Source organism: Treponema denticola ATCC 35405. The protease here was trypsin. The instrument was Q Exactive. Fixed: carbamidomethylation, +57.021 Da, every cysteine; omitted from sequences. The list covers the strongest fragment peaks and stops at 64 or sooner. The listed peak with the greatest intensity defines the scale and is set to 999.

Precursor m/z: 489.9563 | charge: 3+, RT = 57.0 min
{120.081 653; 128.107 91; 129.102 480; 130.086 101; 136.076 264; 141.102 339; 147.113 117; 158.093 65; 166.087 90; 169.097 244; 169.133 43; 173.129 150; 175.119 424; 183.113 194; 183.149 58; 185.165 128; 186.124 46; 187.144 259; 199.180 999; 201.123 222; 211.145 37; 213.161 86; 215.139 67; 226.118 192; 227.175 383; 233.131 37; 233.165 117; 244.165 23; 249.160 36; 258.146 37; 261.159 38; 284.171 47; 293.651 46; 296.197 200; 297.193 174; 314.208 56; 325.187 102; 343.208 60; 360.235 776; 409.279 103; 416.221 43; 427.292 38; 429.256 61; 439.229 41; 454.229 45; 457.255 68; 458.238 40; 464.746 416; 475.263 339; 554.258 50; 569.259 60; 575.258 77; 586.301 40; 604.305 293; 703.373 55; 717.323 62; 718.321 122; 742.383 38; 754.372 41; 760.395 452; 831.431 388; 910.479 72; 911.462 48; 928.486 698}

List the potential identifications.
IIVTIPAGVEN[Deamidated]GKR (prob. 0.99)

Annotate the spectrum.
141.102 (int PA-CO); 158.093 (y1-NH3); 169.097 (int PA); 173.129 (int VT-CO); 175.119 (y1); 183.113 (int VT-H2O); 183.149 (int IP-CO); 185.165 (int IV-CO); 186.124 (int GK); 187.144 (int TI-CO); 199.180 (a2); 201.123 (int VT); 211.145 (int IP); 213.161 (int IV); 215.139 (int TI); 226.118 (int PAG); 227.175 (b2); 293.651 (y5-H2O 2+); 296.197 (int IVT-H2O); 314.208 (int IVT); 325.187 (int PAGV); 343.208 (y3-NH3); 360.235 (y3); 409.279 (b4-H2O); 416.221 (y8 2+); 427.292 (b4); 454.229 (int PAGVE); 457.255 (y4-H2O); 458.238 (y4-NH3); 464.746 (y9 2+); 475.263 (y4); 569.259 (int PAGVEN[Deamidated]); 604.305 (y5); 703.373 (y6); 742.383 (y7-H2O); 760.395 (y7); 831.431 (y8); 910.479 (y9-H2O); 911.462 (y9-NH3); 928.486 (y9)

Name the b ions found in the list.
b2 and b4.

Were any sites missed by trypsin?
Number missed: 1, directly after K13.